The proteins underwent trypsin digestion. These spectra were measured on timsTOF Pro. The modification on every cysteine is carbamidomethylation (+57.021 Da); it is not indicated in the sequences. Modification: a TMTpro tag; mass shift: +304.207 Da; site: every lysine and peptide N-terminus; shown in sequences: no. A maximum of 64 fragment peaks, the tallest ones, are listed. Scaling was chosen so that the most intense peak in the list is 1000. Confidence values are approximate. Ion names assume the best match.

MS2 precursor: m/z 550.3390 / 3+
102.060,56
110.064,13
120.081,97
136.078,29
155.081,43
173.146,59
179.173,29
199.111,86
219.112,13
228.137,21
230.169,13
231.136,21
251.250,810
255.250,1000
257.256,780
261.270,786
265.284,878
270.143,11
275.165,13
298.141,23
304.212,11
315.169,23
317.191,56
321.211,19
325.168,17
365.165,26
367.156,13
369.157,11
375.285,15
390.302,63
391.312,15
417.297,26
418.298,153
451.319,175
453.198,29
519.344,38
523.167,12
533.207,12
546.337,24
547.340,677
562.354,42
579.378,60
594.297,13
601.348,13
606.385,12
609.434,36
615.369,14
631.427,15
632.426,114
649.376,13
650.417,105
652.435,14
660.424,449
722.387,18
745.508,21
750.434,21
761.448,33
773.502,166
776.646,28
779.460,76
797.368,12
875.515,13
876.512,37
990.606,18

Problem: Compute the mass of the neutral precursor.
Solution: 1647.995 Da, calculated as (m/z − 1.00728) × 3.

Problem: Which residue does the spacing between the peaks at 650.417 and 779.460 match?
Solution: It works out to 129.043, which fits glutamate (E) (residue mass 129.043).

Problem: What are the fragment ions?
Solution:
  451.319 y1 +K
  579.378 y2 +Q
  650.417 y3 +A
  779.460 y4 +E
  876.512 y5 +P
  418.298 b1 +I
  547.340 b2 +E
  660.424 b3 +L
  773.502 b4 +L
  562.354 y2-NH3
  761.448 y4-H2O
  390.302 a1
  519.344 a2
  632.426 a3
  745.508 a4
  298.141 int. PEA

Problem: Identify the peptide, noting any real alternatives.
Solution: IELLPEAQK
Match confidence: 0.99

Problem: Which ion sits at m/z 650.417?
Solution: The ion observed at m/z 650.417 is y3. It represents the last 3 residues (AQK), charge 1+.

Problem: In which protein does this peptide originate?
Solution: C-1-tetrahydrofolate synthase, cytoplasmic (H671_5g14786, A0A061HZ51), residues 851 to 859 (not unique: other genes encoding it, 2).